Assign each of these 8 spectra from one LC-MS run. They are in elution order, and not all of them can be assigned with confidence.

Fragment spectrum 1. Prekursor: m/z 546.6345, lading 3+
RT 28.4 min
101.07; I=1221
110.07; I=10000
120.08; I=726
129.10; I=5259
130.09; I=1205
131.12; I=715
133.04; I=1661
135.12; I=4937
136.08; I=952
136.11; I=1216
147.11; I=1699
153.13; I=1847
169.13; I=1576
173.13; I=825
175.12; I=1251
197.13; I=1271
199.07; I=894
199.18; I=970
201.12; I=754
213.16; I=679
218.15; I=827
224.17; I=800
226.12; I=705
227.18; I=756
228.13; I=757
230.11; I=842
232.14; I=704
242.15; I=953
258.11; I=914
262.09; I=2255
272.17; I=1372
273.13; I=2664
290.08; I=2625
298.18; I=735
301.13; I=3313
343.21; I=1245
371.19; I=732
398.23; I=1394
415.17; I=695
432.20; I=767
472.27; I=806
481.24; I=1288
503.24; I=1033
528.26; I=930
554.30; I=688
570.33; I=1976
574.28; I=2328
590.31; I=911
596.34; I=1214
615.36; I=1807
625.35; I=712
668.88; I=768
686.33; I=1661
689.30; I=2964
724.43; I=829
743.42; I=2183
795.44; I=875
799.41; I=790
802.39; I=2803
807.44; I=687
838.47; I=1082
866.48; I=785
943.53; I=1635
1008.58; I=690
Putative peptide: QELQPVTVQSGKPAR
P(correct): 0.99
Protein's organism: Mus musculus
Neutral mass: 1636.882 Da
Residues the ladder does not order: Q1-E2, P5-V6, T7-V8, S10-K12, P13-A14
Annotation:
175.12  y1
343.21  y3
615.36  y6
743.42  y7
943.53  y9
472.27  y9²⁺
570.33  y11²⁺
258.11  b2
371.19  b3
625.35  y12-H2O²⁺
481.24  b4-H2O
101.07  a1
230.11  a2

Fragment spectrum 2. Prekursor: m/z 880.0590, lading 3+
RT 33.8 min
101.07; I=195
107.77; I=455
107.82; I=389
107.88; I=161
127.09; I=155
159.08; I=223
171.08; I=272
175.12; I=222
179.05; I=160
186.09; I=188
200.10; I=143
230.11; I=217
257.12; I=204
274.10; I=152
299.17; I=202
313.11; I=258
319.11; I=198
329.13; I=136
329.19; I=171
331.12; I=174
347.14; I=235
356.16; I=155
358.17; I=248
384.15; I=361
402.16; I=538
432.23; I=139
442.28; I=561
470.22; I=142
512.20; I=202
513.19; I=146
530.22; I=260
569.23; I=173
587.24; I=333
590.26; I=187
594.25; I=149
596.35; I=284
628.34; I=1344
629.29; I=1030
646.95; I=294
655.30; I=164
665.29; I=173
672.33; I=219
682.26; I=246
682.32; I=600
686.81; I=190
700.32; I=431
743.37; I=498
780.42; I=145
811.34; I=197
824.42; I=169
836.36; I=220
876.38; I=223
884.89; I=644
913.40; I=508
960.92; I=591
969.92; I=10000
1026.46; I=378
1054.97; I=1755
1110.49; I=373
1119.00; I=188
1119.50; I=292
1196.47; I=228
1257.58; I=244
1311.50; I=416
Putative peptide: GDTGAQGLP(ox)GPP(ox)GEDGERGDDGEIGPR
P(correct): 0.75
Alternatives: another sequence or form, probability 0.25
Neutral mass: 2637.155 Da
Annotation:
175.12  y1
329.19  y3
442.28  y4
628.34  y6
743.37  y7
1257.58  y12
629.29  y12²⁺
686.81  y13²⁺
836.36  y16²⁺
884.89  y17²⁺
913.40  y18²⁺
969.92  y19²⁺
1026.46  y20²⁺
1054.97  y21²⁺
1119.00  y22²⁺
274.10  b3
331.12  b4
402.16  b5
530.22  b6
587.24  b7
700.32  b8
876.38  y17-NH3²⁺
960.92  y19-H2O²⁺
1110.49  y22-NH3²⁺
313.11  b4-H2O
384.15  b5-H2O
512.20  b6-H2O
513.19  b6-NH3
569.23  b7-H2O
682.32  b8-H2O
1119.50  b13-H2O
672.33  a8
159.08  TG internal
171.08  P(ox)G internal
186.09  QG internal
200.10  AQ internal
230.11  TGA internal
257.12  GAQ internal
299.17  QGL internal
358.17  TGAQ internal
101.07  Imm-Q

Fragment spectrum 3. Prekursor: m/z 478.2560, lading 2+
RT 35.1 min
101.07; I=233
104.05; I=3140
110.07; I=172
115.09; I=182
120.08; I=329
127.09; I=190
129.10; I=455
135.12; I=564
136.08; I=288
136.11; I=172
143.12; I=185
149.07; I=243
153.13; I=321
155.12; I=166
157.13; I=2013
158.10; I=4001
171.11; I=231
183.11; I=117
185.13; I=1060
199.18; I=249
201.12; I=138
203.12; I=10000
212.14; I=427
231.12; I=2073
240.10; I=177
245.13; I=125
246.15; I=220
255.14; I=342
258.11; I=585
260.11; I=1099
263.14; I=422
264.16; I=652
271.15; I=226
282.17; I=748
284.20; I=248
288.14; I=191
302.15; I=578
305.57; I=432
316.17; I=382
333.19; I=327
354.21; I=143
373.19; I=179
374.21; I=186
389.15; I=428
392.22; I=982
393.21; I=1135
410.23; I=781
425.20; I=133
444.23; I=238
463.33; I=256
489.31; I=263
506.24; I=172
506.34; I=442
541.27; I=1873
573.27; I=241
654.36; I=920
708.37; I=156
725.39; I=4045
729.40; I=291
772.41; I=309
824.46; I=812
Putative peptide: MVALMQEK(+6)
P(correct): 0.99
Neutral mass: 954.497 Da
Residues the ladder does not order: none
Annotation:
153.13  y1
282.17  y2
410.23  y3
541.27  y4
654.36  y5
725.39  y6
824.46  y7
231.12  b2
302.15  b3
135.12  y1-H2O
136.11  y1-NH3
264.16  y2-H2O
392.22  y3-H2O
393.21  y3-NH3
708.37  y6-NH3
203.12  a2
143.12  VA-CO internal
157.13  AL-CO internal
171.11  VA internal
185.13  AL internal
240.10  QE-H2O internal
245.13  LM internal
258.11  QE internal
260.11  MQ internal
284.20  VAL internal
316.17  ALM internal
373.19  LMQ internal
389.15  MQE internal
444.23  ALMQ internal
101.07  Imm-Q
104.05  Imm-M

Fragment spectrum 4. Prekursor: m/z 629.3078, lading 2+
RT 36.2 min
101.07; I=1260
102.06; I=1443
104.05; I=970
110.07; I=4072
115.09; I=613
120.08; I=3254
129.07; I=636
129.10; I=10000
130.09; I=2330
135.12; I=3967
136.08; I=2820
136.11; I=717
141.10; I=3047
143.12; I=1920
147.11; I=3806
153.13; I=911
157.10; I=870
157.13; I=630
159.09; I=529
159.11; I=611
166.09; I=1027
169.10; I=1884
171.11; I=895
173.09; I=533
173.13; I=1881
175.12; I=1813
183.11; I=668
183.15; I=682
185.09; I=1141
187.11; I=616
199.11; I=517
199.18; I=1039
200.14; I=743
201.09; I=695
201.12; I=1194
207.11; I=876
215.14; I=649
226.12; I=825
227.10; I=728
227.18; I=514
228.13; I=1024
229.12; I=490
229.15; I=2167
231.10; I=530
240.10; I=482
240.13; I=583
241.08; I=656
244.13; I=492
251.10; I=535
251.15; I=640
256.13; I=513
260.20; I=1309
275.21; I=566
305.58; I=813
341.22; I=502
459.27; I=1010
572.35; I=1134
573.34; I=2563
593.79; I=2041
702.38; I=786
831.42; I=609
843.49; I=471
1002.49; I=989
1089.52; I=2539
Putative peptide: APSGNEEPCLLK
P(correct): 0.99
Protein's organism: Mus musculus
Neutral mass: 1256.601 Da
Residues the ladder does not order: G4-N5, P8-L10
Annotation:
147.11  y1
260.20  y2
573.34  y5
702.38  y6
831.42  y7
1002.49  y9
1089.52  y10
593.79  y11²⁺
169.10  b2
256.13  b3
129.10  y1-H2O
130.09  y1-NH3
459.27  y4-NH3
141.10  a2
228.13  a3
102.06  Imm-E

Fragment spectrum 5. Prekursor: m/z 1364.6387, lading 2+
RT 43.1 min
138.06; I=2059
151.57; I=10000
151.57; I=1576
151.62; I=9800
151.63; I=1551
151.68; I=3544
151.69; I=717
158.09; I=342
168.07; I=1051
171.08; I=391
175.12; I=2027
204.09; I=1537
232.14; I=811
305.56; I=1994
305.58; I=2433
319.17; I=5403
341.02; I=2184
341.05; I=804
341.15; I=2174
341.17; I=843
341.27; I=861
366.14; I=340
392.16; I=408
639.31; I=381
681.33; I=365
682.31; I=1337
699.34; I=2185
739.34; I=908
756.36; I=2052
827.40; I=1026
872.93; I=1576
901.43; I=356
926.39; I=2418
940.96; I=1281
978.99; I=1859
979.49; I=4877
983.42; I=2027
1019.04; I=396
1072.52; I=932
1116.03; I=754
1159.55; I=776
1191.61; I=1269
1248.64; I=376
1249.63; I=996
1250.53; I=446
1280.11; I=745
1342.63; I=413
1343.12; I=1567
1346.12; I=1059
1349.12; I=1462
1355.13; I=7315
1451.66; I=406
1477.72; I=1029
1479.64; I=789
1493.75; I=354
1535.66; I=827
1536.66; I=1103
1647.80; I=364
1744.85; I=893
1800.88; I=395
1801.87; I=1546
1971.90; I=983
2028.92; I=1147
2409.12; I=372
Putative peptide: QGPSGSSGERGPPGPMGPPGLAGPPGESGR at M+1
P(correct): 0.90
Protein's organism: Mus musculus
Neutral mass: 2727.263 Da (M+1 peak)
Residues the ladder does not order: Q1-M16, P18-L21, P24-E27
Annotation:
175.12  y1
232.14  y2
319.17  y3
699.34  y7
756.36  y8
827.40  y9
1191.61  y13
1248.64  y14
1536.66  b17
2028.92  b23
2409.12  b27
681.33  y7-H2O
682.31  y7-NH3
739.34  y8-NH3
979.49  y11-H2O
926.39  b10-NH3
983.42  b11-NH3
158.09  a2
1355.13  precursor-H2O²⁺
1249.63  y14 13C

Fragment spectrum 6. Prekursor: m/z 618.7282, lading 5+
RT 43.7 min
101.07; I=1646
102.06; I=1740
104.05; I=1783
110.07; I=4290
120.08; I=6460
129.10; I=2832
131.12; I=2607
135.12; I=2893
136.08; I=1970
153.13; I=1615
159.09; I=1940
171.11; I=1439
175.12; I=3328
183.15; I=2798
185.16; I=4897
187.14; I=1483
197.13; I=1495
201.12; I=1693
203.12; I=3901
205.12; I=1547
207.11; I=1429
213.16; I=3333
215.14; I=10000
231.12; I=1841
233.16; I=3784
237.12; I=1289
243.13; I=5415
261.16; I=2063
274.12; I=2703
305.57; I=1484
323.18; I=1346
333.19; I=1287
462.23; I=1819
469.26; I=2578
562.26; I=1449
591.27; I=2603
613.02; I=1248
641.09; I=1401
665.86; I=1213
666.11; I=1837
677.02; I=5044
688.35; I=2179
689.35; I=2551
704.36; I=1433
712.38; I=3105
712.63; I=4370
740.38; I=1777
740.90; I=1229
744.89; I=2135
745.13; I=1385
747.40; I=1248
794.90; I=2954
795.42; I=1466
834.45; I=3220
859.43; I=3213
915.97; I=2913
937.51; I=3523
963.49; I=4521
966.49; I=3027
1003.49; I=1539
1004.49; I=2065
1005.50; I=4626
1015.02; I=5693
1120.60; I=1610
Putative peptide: LEADVHGKPLPTIEWLRGDKEIEESAR at M+1
P(correct): 0.90
Protein's organism: Mus musculus
Neutral mass: 3088.605 Da (M+1 peak)
Residues the ladder does not order: L1-E2, A3-L10, W15-E21, S25-A26
Annotation:
175.12  y1
333.19  y3
462.23  y4
591.27  y5
704.36  y6
794.90  y13²⁺
859.43  y14²⁺
915.97  y15²⁺
966.49  y16²⁺
1015.02  y17²⁺
677.02  y17³⁺
243.13  b2
215.14  a2
323.18  HGK internal
102.06  Imm-E
110.07  Imm-H
159.09  Imm-W

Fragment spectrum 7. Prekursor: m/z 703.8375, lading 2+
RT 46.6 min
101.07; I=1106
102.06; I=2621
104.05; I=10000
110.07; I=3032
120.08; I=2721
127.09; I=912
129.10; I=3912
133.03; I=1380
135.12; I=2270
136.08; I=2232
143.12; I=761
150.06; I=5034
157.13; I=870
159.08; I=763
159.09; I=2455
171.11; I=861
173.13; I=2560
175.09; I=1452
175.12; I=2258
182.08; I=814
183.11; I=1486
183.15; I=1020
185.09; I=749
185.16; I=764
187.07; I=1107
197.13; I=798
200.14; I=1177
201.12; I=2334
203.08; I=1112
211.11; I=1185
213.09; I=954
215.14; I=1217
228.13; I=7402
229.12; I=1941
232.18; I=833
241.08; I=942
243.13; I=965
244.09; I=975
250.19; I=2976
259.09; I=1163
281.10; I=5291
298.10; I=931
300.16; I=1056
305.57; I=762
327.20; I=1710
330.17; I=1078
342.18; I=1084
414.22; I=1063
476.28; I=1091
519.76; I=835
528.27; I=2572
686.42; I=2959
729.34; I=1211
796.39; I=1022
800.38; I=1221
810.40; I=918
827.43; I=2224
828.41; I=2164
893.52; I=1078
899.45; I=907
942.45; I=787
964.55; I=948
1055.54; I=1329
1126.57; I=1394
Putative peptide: LNVKNEELDAMM
P(correct): 0.99
Neutral mass: 1405.660 Da
Residues the ladder does not order: L1-N2, K4-E7, L8-D9
Annotation:
150.06  y1
281.10  y2
228.13  b2
327.20  b3
827.43  b7
414.22  b7²⁺
1055.54  b9
528.27  b9²⁺
1126.57  b10
211.11  b2-NH3
810.40  b7-NH3
519.76  b9-NH3²⁺
200.14  a2
300.16  LDA internal
102.06  Imm-E
104.05  Imm-M

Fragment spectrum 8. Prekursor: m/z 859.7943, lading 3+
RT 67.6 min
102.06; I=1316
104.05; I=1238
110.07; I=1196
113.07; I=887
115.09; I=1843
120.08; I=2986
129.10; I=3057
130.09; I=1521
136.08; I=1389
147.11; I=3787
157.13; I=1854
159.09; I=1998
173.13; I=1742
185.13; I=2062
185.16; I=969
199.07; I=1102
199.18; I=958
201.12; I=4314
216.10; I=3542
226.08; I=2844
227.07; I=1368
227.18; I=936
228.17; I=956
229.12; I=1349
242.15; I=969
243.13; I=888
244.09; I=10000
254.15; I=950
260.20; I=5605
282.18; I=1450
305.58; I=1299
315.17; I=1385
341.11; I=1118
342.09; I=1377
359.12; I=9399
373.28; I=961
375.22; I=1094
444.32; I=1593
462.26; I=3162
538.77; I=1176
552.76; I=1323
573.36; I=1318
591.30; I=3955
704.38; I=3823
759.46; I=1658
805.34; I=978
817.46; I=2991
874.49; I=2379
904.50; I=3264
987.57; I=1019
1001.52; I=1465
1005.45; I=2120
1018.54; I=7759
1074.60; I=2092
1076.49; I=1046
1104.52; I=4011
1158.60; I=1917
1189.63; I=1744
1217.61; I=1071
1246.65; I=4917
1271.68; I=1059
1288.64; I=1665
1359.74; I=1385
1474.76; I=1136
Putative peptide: LSVTDDKDMVLALRN(deam)SLIESDLK at M+1
P(correct): 0.50
Alternatives: LSVTDDKDMVLALRNSLIESDLK at M+2, probability 0.35
Protein's organism: Mus musculus
Neutral mass: 2576.361 Da (M+1 peak)
Annotation under the best match:
147.11  y1
260.20  y2
375.22  y3
462.26  y4
591.30  y5
704.38  y6
817.46  y7
904.50  y8
1359.74  y12
201.12  b2
1005.45  b9
1104.52  b10
552.76  b10²⁺
1217.61  b11
1288.64  b12
129.10  y1-H2O
130.09  y1-NH3
1001.52  y9-H2O
1158.60  y10-NH3
1271.68  y11-NH3
282.18  b3-H2O
173.13  a2
102.06  Imm-E
104.05  Imm-M

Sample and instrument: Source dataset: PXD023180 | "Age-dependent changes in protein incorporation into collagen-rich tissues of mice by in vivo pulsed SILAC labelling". Derived from Mus musculus. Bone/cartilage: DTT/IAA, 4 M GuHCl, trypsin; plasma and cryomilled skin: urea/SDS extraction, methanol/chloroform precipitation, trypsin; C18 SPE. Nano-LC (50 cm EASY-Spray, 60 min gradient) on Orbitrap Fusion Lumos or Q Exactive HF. Experimental condition: treatment: pulsed SILAC heavy lysine diet. The enzyme used for digestion was trypsin. Fragmented using HCD.